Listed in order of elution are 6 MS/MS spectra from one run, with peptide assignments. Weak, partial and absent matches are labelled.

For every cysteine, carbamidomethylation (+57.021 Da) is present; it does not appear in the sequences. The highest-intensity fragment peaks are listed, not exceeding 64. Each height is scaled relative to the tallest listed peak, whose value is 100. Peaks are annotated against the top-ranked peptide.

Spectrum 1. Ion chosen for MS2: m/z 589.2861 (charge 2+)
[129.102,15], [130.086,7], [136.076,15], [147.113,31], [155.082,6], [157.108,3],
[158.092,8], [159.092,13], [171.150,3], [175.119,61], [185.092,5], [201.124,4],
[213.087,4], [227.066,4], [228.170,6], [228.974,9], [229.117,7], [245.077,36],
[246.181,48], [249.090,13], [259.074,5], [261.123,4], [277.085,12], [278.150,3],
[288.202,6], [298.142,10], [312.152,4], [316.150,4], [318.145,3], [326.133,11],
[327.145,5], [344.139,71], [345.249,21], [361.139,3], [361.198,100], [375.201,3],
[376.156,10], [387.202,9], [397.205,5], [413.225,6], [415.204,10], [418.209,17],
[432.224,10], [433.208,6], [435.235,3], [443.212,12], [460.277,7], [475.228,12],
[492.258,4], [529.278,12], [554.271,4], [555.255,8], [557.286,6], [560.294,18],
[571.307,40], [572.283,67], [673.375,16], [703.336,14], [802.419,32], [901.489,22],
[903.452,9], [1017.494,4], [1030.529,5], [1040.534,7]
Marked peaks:
| m/z | ion |
|---|---|
| 175.119 | y1 |
| 802.419 | y6 |
| 901.489 | y7 |
| 560.294 | y4 |
| 673.375 | y5 |
| 249.090 | a2 |
| 277.085 | b2 |
| 376.156 | b3 |
| 158.092 | y1-NH3 |
| 413.225 | y3 |
| 557.286 | precursor-CH4SO²⁺ |
| 1030.529 | y8 |
| 259.074 | b2-H2O |
| 213.087 | b2-CH4SO |
| 157.108 | y1-H2O |
Potential peptides: {"M[+15.9949]EVEIFTHR": "almost certain"}
PTMs: oxidation on M1 | Chemical formula: C51H80N14O16S | Theoretical neutral mass: 1176.5597 Da | Bond coverage: 7 of 8 | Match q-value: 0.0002

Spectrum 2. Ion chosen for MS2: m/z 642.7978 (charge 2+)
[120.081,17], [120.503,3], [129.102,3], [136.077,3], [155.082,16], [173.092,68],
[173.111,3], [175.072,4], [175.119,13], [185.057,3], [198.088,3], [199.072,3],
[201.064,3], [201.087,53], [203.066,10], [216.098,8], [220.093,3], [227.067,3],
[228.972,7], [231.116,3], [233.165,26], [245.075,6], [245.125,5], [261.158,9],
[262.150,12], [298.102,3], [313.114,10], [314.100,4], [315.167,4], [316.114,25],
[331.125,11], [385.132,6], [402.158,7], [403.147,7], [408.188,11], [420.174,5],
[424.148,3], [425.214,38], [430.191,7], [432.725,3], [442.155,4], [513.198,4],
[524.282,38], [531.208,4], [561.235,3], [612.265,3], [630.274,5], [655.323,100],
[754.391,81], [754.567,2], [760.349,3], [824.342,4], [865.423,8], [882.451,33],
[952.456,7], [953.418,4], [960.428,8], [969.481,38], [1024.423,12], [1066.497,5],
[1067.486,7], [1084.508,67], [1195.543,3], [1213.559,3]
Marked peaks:
| m/z | ion |
|---|---|
| 655.323 | y5 |
| 754.391 | y6 |
| 173.092 | a2 |
| 1084.508 | y9 |
| 201.087 | b2 |
| 969.481 | y8 |
| 425.214 | y3 |
| 524.282 | y4 |
| 882.451 | y7 |
| 316.114 | b3 |
| 175.119 | y1 |
| 262.150 | y2 |
| 408.188 | y3-NH3 |
| 331.125 | internal DSQ |
| 203.066 | internal DS |
| 313.114 | internal DSQ-H2O |
| 216.098 | internal SQ |
| 865.423 | y7-NH3 |
| 403.147 | b4 |
| 1067.486 | y9-NH3 |
| 430.191 | internal DSQV |
| 952.456 | y8-NH3 |
| 385.132 | b4-H2O |
| 245.075 | internal ED |
| 630.274 | b6 |
| 245.125 | y2-NH3 |
| 1066.497 | y9-H2O |
| 315.167 | internal SQV |
| 175.072 | internal DS-CO |
| 513.198 | b5-H2O |
| 531.208 | b5 |
| 136.077 | immonium Y |
| 231.116 | internal VM |
| 227.067 | internal ED-H2O |
| 432.725 | y7-H2O²⁺ |
| 185.057 | internal DS-H2O |
| 1213.559 | y10 |
| 298.102 | b3-H2O |
| 612.265 | b6-H2O |
| 1195.543 | y10-H2O |
| 198.088 | internal SQ-H2O |
Potential peptides: {"AEDSQVMVYSR": "almost certain"}
PTMs: none | Chemical formula: C53H85N15O20S | Theoretical neutral mass: 1283.5816 Da | Bond coverage: 10 of 10 | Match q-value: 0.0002

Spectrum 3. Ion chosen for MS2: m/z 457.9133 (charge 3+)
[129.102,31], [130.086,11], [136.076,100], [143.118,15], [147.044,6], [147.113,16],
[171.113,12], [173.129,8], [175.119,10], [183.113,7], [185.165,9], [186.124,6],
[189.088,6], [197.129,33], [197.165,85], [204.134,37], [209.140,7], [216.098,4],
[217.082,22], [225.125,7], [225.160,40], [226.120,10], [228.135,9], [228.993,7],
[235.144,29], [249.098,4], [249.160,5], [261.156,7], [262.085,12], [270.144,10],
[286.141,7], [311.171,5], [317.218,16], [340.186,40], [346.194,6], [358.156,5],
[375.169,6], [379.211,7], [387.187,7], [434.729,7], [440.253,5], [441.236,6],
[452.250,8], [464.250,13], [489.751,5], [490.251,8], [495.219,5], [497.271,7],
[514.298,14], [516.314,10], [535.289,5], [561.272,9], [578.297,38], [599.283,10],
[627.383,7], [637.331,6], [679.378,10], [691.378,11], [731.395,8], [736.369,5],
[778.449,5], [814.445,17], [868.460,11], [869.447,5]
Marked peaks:
| m/z | ion |
|---|---|
| 136.076 | immonium Y |
| 129.102 | y1-H2O |
| 235.144 | a2 |
| 147.113 | y1 |
| 868.460 | y7 |
| 130.086 | y1-NH3 |
| 731.395 | y6 |
| 490.251 | y8-NH3²⁺ |
| 261.156 | y2 |
| 434.729 | y7²⁺ |
| 379.211 | internal IQH |
| 495.219 | internal HLDE |
| 869.447 | b7 |
| 489.751 | y8-H2O²⁺ |
Potential peptides: {"YVIQHLDEINK": "almost certain"}
PTMs: none | Chemical formula: C62H98N16O19 | Theoretical neutral mass: 1370.7194 Da | Bond coverage: 5 of 10 | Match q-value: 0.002

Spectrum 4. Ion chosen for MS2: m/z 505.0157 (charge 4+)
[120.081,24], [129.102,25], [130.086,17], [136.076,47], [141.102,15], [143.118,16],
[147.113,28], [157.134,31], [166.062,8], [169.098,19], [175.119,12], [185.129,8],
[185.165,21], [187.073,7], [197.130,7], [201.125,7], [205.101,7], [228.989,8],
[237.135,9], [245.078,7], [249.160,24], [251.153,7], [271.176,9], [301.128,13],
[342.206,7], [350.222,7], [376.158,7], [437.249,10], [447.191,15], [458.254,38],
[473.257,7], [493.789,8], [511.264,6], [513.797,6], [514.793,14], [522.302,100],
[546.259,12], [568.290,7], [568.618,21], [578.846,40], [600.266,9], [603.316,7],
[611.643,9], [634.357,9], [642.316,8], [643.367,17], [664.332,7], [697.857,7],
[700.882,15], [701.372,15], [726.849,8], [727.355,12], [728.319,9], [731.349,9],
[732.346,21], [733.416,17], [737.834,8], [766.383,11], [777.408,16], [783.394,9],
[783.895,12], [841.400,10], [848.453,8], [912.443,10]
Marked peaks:
| m/z | ion |
|---|---|
| 522.302 | y9²⁺ |
| 578.846 | y10²⁺ |
| 147.113 | y1 |
| 129.102 | y1-H2O |
| 130.086 | y1-NH3 |
| 643.367 | y11²⁺ |
| 700.882 | y12²⁺ |
| 447.191 | b4 |
| 546.259 | b5 |
| 437.249 | y7²⁺ |
| 634.357 | y11-H2O²⁺ |
| 493.789 | y8²⁺ |
| 376.158 | b3 |
| 197.130 | b2-CH4SO |
Potential peptides: {"LM[+15.9949]DAVADELGLGREEVRK": "almost certain"}
PTMs: oxidation on M2 | Chemical formula: C84H145N25O30S | Theoretical neutral mass: 2016.0310 Da | Bond coverage: 10 of 17 | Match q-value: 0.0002

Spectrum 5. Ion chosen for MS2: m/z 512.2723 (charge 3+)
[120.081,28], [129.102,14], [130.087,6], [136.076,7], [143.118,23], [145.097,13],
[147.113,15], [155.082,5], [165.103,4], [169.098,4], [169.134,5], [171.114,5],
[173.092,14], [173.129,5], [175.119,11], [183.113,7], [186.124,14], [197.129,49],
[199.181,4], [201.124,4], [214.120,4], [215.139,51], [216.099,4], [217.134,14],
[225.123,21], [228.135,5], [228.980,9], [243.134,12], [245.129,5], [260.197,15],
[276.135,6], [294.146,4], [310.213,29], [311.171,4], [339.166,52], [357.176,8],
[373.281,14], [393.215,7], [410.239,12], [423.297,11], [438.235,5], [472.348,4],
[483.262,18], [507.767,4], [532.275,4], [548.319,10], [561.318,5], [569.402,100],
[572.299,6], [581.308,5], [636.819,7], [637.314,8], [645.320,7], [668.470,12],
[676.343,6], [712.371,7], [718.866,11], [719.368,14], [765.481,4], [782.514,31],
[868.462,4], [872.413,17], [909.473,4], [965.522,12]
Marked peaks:
| m/z | ion |
|---|---|
| 120.081 | immonium F |
| 175.119 | y1 |
| 676.343 | y5 |
| 572.299 | y9-NH3²⁺ |
| 561.318 | y4 |
| 228.135 | b2 |
| 245.129 | y2-NH3 |
| 507.767 | y8-H2O²⁺ |
Potential peptides: {"QVFQLDKDWLSR": "more likely than not", "ELGVRRFETNEGK": "less likely"}

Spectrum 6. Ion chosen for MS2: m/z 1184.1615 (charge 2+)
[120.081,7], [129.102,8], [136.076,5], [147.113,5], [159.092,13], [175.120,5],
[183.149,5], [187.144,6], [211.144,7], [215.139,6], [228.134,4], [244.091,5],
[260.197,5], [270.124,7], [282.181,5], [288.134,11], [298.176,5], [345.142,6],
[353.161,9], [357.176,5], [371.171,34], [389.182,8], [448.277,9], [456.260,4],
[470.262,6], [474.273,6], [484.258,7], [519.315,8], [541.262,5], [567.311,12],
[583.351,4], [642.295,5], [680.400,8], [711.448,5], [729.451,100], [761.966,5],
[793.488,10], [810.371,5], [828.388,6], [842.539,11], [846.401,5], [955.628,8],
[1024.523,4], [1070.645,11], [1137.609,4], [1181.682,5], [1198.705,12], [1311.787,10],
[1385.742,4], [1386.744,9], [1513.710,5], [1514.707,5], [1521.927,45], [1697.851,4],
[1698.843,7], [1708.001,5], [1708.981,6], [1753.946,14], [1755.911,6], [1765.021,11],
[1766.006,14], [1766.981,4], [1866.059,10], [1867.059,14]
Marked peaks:
| m/z | ion |
|---|---|
| 729.451 | y7 |
| 1521.927 | y14 |
| 371.171 | b3-H2O |
| 1867.059 | y18 M+1 |
| 159.092 | immonium W |
| 1198.705 | y11 |
| 567.311 | internal PLLQD |
| 1765.021 | y17 |
| 842.539 | y8 |
| 1070.645 | y10 |
| 288.134 | b2 |
| 1866.059 | y18 |
| 1311.787 | y12 |
| 448.277 | y4 |
| 680.400 | internal PLLQDI |
| 519.315 | y5 |
| 955.628 | y9 |
| 129.102 | y1-H2O |
| 389.182 | b3 |
| 211.144 | internal PL |
| 484.258 | b4-H2O |
| 270.124 | b2-H2O |
| 215.139 | internal TI |
| 345.142 | internal TGGE |
| 470.262 | internal LLQD |
| 828.388 | b8-H2O |
| 187.144 | internal TI-CO |
| 183.149 | internal PL-CO |
| 147.113 | y1 |
| 260.197 | y2 |
| 357.176 | internal LQD |
| 1708.001 | y16 |
| 244.091 | internal QD |
| 846.401 | b8 |
| 282.181 | internal PLA |
| 1181.682 | y11-NH3 |
Potential peptides: {"WTTITGGEPLLQDILPLASTLK": "almost certain"}
PTMs: none | Chemical formula: C109H179N25O33 | Theoretical neutral mass: 2366.3097 Da | Bond coverage: 16 of 21 | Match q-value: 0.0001

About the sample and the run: Enzyme used for proteolysis: trypsin. Which instrument and fragmentation? Orbitrap Exploris 480 and HCD.